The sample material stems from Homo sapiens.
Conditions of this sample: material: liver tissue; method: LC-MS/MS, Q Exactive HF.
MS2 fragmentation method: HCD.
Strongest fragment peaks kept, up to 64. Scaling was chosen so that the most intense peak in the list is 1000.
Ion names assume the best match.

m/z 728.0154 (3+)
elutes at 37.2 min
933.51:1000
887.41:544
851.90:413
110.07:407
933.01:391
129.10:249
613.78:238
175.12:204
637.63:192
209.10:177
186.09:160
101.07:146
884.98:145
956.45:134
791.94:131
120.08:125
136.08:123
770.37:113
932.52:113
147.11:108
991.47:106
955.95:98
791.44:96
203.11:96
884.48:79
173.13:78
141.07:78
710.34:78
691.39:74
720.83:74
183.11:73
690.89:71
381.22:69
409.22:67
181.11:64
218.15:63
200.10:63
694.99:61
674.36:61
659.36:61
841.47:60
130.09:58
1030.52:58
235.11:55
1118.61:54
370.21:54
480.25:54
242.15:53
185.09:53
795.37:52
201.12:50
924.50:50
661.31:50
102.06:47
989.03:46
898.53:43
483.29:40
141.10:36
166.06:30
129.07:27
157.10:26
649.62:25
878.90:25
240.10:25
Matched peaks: 175.12: y1, 613.78: y9 2+, 720.83: y11 2+, 770.37: y12 2+, 851.90: y13 2+, 887.41: y14 2+, 955.95: y15 2+, 637.63: y15 3+, 991.47: y16 2+, 661.31: y16 3+, 694.99: y17 3+, 201.12: b2, 409.22: b4, 480.25: b5, 878.90: y14-NH3 2+, 183.11: b2-H2O, 173.13: a2, 381.22: a4, 102.06: imm(E), 110.07: imm(H), 136.08: imm(Y), 956.45: y15 2+ iso1
Rank 1: VTAHAYVVDC[+57.0215]SNREEIYR
P(correct): 99%
Formula: C93H144N28O31S | Theoretical neutral mass: 2181.0273 Da | Mass error: -1.3 ppm | Intensity explained: 42% | Protein: 17-beta-hydroxysteroid dehydrogenase 13 (HSD17B13, Q7Z5P4) | Taxon: Homo sapiens | Neutral mass: 2181.024 Da | Stretches of unproven order: V8-D9, C10-Y17